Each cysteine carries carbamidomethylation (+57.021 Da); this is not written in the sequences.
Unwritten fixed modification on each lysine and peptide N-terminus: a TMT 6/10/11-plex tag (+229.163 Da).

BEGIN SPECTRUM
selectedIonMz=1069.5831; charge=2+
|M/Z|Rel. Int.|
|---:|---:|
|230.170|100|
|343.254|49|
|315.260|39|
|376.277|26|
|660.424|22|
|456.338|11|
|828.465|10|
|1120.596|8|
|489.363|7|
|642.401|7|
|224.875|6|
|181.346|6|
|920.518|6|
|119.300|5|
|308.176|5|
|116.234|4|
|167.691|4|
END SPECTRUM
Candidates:
  ILGEGEFGSVMEGNLK (secure, 99%)
Modified residues: only the fixed ones | Theoretical neutral mass: 2137.1495 Da | From protein: Tyrosine-protein kinase Mer (MERTK, Q12866) | Taxon: Homo sapiens | Measured neutral mass: 2137.152 Da
Peak annotations: intact tag at 230.17, a1 at 315.26, b1 at 343.25, y1 at 376.28, b2 at 456.34, y2 at 489.36, b4 at 642.40, y4 at 660.42, b6 at 828.47, y6 at 920.52

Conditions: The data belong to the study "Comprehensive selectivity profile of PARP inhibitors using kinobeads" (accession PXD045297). The sample analysed here came from Homo sapiens. Conditions of this sample: material: lysate mix of HEK293, K-562, HepG2 cells and placenta; method: kinobeads pull-down, TMT labelled. Digestion: trypsin.